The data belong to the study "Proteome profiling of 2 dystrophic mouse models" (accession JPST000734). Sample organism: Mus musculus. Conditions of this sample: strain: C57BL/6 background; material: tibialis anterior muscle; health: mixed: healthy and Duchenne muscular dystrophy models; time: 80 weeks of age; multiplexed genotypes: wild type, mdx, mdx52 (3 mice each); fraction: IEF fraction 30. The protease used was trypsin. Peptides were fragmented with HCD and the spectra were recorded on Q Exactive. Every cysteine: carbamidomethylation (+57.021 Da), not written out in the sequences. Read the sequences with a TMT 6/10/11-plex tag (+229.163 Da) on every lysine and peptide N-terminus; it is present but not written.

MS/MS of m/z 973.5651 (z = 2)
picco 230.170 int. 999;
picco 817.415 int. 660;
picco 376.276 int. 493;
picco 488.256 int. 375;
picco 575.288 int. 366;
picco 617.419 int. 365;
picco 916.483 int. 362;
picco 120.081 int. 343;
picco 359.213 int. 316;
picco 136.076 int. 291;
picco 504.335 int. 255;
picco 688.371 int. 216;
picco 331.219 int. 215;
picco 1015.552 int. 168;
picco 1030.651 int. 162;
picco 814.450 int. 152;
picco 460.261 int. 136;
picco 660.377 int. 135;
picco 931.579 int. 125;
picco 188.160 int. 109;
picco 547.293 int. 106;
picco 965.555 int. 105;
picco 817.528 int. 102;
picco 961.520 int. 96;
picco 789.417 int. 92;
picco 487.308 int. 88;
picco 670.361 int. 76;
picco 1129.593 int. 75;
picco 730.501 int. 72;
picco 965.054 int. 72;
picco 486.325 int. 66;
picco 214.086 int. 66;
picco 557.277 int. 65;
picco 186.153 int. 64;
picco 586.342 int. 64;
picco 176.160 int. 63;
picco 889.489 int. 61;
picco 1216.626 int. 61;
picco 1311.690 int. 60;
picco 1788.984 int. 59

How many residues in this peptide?
13 residues long.

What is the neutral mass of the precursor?
The expression (m/z − 1.00728) × 2 evaluates to 1945.116 Da.

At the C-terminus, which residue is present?
Lysine, written K.

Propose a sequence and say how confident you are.
1) EESLEVVNSILQK, almost certain

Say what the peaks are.
376.276 is y1 | 504.335 is y2 | 617.419 is y3 | 730.501 is y4 | 817.528 is y5 | 931.579 is y6 | 1030.651 is y7 | 359.213 is b1 | 488.256 is b2 | 575.288 is b3 | 688.371 is b4 | 817.415 is b5 | 916.483 is b6 | 1015.552 is b7 | 1129.593 is b8 | 1216.626 is b9 | 486.325 is y2-H2O | 487.308 is y2-NH3 | 557.277 is b3-H2O | 670.361 is b4-H2O | 1311.690 is b10-H2O | 331.219 is a1 | 460.261 is a2 | 547.293 is a3 | 660.377 is a4 | 789.417 is a5 | 965.054 is precursor-NH3++ | 230.170 is cleaved tag | 965.555 is precursor-NH3++ 13C

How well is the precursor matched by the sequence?
+1.0 ppm, based on a calculated m/z of 973.5642.